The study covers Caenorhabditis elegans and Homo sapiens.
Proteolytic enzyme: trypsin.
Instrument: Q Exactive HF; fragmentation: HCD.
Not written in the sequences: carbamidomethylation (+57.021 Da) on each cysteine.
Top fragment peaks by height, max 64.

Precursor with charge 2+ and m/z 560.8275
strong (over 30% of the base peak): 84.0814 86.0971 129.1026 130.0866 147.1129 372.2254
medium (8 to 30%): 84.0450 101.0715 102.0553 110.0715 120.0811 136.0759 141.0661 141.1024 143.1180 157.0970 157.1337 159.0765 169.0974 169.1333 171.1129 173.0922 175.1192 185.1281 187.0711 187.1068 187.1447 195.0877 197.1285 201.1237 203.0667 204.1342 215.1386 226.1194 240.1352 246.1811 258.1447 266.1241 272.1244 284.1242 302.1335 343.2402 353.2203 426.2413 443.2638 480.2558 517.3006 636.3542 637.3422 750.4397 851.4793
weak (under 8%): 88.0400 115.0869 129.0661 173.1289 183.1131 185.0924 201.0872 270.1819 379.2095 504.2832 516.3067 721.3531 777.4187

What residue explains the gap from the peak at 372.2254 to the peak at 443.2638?
Spacing 71.0384 -> alanine (A), residue mass 71.0371.

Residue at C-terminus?
Lysine, K.

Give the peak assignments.
147.1129 y1+ +K | 372.2254 y3+ +PQ | 443.2638 y4+ +A | 637.3422 y6+ +GH | 851.4793 y8+ +TI | 426.2413 y8++ | 504.2832 y10++ +GV | 171.1129 b2+ +IG | 270.1819 b3+ +V | 129.1026 y1-H2O+ | 130.0866 y1-NH3+ | 258.1447 y2-NH3+ | 353.2203 b4-H2O+ | 143.1180 a2+ | 266.1241 int GHA | 379.2095 int IGHA | 84.0450 immonium Q-NH3 | 84.0814 immonium K-NH3 | 86.0971 immonium L/I | 101.0715 immonium Q | 110.0715 immonium H

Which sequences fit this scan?
IGVTIGHAPQK [0.99]

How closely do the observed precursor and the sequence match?
With a calculated m/z of 560.8273, the error comes to +0.4 ppm.

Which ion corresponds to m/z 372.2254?
m/z 372.2254 is due to y3+, that is, the last 3 residues (PQK), charge 1+.